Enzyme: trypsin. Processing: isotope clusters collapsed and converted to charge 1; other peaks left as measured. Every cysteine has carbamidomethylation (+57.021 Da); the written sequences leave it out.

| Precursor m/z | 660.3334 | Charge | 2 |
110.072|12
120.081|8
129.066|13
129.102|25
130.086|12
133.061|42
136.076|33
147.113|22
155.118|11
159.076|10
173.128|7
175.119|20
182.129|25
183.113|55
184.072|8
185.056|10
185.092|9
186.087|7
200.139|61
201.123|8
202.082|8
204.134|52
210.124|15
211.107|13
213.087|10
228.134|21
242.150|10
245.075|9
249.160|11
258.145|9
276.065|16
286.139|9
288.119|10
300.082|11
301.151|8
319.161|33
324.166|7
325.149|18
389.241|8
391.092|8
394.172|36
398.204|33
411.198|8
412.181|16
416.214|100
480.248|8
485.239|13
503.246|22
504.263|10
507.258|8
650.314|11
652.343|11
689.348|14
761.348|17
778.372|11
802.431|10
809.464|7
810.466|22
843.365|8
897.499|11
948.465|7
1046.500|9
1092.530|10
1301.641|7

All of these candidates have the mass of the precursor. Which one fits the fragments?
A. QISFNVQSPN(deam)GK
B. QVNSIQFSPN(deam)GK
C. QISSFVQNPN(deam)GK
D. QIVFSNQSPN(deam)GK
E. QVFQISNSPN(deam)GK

B, that is, QVNSIQFSPN(deam)GK. Counting the matched b and y ions gives 6 for A, 9 for B, 5 for C, 6 for D and 7 for E.

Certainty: 99%
Interpreted peaks:
m/z 416.214: y4
m/z 200.139: a2
m/z 183.113: SI-H2O internal
m/z 204.134: y2
m/z 319.161: y3
m/z 398.204: y4-H2O
m/z 129.102: y1-H2O
m/z 147.113: y1
m/z 503.246: y5
m/z 228.134: b2
m/z 325.149: b3-NH3
m/z 761.348: y7-NH3
m/z 412.181: b4-NH3
m/z 210.124: b2-H2O
m/z 485.239: y5-H2O
m/z 211.107: b2-NH3
m/z 130.086: y1-NH3
m/z 652.343: b6-H2O
m/z 650.314: y6
m/z 778.372: y7
m/z 1092.530: y10
m/z 213.087: PN(deam) internal
m/z 242.150: IQ internal
m/z 185.092: SP internal
m/z 120.081: F immonium
m/z 411.198: b4-H2O
m/z 202.082: NS internal
m/z 201.123: SI internal
m/z 184.072: NS-H2O internal
m/z 301.151: y3-H2O
m/z 324.166: b3-H2O
m/z 173.128: SI-CO internal